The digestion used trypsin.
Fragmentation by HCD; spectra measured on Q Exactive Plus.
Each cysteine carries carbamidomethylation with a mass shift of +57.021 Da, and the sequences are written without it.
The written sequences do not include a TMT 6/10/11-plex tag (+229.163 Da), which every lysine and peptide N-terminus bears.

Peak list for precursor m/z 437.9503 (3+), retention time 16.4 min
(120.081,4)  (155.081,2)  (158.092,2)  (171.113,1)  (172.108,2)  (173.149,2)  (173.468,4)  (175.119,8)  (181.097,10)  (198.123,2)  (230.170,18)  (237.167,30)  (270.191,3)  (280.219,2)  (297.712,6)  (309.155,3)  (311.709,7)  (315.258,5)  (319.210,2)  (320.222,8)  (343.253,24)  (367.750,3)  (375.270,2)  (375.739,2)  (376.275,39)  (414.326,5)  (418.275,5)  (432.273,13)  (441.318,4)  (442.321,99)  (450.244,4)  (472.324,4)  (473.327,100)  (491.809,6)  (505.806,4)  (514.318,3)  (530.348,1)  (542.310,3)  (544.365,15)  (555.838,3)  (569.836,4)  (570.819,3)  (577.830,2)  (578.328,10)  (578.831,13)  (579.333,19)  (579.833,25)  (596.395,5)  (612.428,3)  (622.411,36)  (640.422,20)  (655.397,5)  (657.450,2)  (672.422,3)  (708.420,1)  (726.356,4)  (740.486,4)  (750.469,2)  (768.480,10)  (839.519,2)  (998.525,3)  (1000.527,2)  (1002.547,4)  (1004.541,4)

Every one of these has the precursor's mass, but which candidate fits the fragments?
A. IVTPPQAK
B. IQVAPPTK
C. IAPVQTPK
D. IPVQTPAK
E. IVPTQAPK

Candidate E. A count of matched b and y ions gives 5 for A, 2 for B, 5 for C, 4 for D and 10 for E.

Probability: 0.99
Fragment ions:
473.327 y2
442.321 b2
376.275 y1
622.411 b4-18
237.167 y2^2+
343.253 b1
640.422 b4
230.170 intact tag
544.365 y3
432.273 parent-17^3+
768.480 b5
315.258 a1
655.397 y4-17
414.326 a2
740.486 a5
612.428 a4
672.422 y4
839.519 b6
750.469 b5-18